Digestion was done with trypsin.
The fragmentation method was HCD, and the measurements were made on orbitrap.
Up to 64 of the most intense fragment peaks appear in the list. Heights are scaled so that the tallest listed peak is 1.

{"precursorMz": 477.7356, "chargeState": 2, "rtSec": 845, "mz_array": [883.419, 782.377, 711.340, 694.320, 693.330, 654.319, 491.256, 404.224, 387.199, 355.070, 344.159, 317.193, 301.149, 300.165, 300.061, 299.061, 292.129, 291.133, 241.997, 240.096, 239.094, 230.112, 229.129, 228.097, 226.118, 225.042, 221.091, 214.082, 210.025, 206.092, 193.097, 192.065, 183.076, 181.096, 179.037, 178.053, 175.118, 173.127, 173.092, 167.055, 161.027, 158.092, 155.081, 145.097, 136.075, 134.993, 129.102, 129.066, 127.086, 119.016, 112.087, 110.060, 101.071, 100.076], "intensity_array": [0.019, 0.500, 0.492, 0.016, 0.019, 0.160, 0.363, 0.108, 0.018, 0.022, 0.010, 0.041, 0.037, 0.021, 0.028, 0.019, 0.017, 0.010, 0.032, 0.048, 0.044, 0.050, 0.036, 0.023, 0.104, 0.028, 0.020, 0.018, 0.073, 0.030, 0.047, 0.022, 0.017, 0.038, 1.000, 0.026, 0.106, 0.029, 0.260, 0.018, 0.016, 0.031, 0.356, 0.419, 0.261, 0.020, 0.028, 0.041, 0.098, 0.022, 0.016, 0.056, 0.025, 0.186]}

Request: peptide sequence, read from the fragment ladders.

The precursor sits at m/z 477.7356 with charge 2+, so the neutral mass is 953.457 Da.

The y series is read from the C-terminus and starts from water plus a proton (19.018):
y1 175.118: +156.100 = R
y3 317.193: +142.075 = a mass that would fit A + A
y4 404.224: +87.031 = S
y5 491.256: +87.032 = S
y6 654.319: +163.063 = Y
y7 711.340: +57.021 = G
y8 782.377: +71.037 = A
y9 883.419: +101.042 = T
The gap from the last y ion to the whole peptide (MH+) is 71.04, which corresponds to A

b series, N-terminal end first, starting from the mass of a proton (1.007):
b2 173.092: +172.085 = a gap, perhaps A + T
b? 301.149: +128.057 = a gap, perhaps Q, or A + G

Partial sequence: ATAGYSS{142.075}R.

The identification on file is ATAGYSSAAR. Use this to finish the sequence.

- AA: calculated 142.074, observed 142.075
Calculated mass 953.457 Da; observed 953.457 Da.

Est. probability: 99%
Interpreted peaks:
AG-CO internal 101.071
Imm-R-NH3 112.087
AG internal 129.066
Imm-Y 136.075
a(2) 145.097
b(2)-H2O 155.081
y(1)-NH3 158.092
b(2) 173.092
y(1) 175.118
GY-CO internal 193.097
GY internal 221.091
b(3)-H2O 226.118
y(2)-NH3 229.129
TAG internal 230.112
AGY internal 292.129
y(3)-NH3 300.165
b(4) 301.149
y(3) 317.193
y(4)-NH3 387.199
y(4) 404.224
y(5) 491.256
y(6) 654.319
y(7)-H2O 693.330
y(7)-NH3 694.320
y(7) 711.340
y(8) 782.377
y(9) 883.419